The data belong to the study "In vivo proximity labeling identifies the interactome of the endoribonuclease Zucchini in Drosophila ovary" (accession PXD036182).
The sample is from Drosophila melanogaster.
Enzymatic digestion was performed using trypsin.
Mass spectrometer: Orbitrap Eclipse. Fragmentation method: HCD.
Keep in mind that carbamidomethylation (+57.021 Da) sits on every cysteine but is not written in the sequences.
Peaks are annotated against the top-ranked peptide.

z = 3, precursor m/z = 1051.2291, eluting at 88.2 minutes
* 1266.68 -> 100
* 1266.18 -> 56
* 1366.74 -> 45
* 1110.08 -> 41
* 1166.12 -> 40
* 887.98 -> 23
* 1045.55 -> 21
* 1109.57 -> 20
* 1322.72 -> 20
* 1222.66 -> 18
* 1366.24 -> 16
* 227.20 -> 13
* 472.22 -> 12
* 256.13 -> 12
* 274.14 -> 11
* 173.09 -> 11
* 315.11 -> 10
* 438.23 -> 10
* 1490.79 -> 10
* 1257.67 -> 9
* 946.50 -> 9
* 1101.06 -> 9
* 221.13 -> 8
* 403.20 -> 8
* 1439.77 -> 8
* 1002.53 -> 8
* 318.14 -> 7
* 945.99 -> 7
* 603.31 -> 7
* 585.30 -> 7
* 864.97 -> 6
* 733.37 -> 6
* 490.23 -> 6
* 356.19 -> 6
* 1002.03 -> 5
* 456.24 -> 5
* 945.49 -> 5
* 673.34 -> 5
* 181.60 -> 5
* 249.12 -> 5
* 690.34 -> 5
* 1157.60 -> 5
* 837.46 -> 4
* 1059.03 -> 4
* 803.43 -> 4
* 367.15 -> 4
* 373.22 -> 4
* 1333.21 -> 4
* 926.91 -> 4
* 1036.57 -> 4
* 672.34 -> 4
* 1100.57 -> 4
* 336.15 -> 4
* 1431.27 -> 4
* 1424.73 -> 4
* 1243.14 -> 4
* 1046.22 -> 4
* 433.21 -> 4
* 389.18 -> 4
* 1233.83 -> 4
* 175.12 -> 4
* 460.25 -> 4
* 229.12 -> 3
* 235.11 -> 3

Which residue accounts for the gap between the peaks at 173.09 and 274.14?
They sit 101.05 apart, and that matches threonine (T) (residue mass 101.05).

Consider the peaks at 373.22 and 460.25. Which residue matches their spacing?
The match is serine (S): gap 87.03, residue mass 87.03.

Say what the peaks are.
y1 +R at 175.12, y3 +PT at 373.22, y4 +S at 460.25, y6 +CL at 733.37, y14²⁺ at 837.46, y15²⁺ +T at 887.98, y16²⁺ +D at 945.49, y17²⁺ +L at 1002.03, y18²⁺ +S at 1045.55, y19²⁺ +Q at 1109.57, y20²⁺ +L at 1166.12, y21²⁺ +I at 1222.66, y22²⁺ +S at 1266.18, y23²⁺ +I at 1322.72, y24²⁺ +S at 1366.24, y25²⁺ +F at 1439.77, b2 +TA at 173.09, b3 +T at 274.14, y3-NH3 at 356.19, y10-NH3 at 1157.60, y19-H2O²⁺ at 1100.57, y19-NH3²⁺ at 1101.06, y22-NH3²⁺ at 1257.67, y25-NH3²⁺ at 1431.27, b3-H2O at 256.13, b4-H2O at 403.20, b5-H2O at 490.23, b6-H2O at 603.31, b7-H2O at 690.34, b8-H2O at 803.43, internal TF-CO at 221.13, internal LD at 229.12, internal FS at 235.11, internal TF at 249.12, internal TFS-H2O at 318.14, internal TFS at 336.15, y16²⁺+i at 945.99, y16²⁺+2i at 946.50, y17²⁺+i at 1002.53, y19²⁺+i at 1110.08, y22²⁺+i at 1266.68, y24²⁺+i at 1366.74

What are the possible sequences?
TATFSISILQSLDTTLRETQVLCLSPTR
Estimated confidence: 99%

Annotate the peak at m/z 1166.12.
It is y20²⁺ at m/z 1166.12: the last 20 residues (LQSLDTTLRETQVLCLSPTR), charge 2+.